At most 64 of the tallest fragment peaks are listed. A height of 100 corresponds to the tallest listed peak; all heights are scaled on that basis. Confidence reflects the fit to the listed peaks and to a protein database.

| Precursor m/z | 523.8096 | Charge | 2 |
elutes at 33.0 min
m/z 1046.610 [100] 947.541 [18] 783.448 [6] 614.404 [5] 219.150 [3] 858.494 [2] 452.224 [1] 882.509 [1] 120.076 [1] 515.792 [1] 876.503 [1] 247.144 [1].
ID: FVADRLRAV
Reliability: 90%
Mods: none | Formula: C47H79N15O12 | Theoretical neutral mass: 1045.6033 Da | Precursor mass error: +1.3 ppm | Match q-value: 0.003 | Taxon: Homo sapiens | Observed mass: 1045.605 Da | Stretches of unproven order: F1-V2, A3-D4, R5-R7, A8-V9
Assignments: 219.150 -> a2 | 247.144 -> b2 | 614.404 -> y5 | 783.448 -> y7-NH3 | 858.494 -> b7 | 882.509 -> y8-NH3 | 1046.610 -> parent

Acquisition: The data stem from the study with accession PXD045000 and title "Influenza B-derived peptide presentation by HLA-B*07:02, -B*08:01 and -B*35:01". Sample source (organism): Homo sapiens. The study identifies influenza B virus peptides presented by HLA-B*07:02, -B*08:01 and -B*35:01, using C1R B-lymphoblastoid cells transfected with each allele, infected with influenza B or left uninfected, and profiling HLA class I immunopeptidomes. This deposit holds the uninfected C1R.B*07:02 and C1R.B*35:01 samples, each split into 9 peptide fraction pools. Recorded for this sample: strain: C1R.B*07:02; material: B-lymphoblastoid cells; genotype: transfected with HLA-B*07:02; treatment: uninfected; extract: HLA class I peptides immunopurified with W6/32 antibody; fraction: pool 5. Take into account that no protease digestion was applied to these peptides. Source instrument: Q Exactive.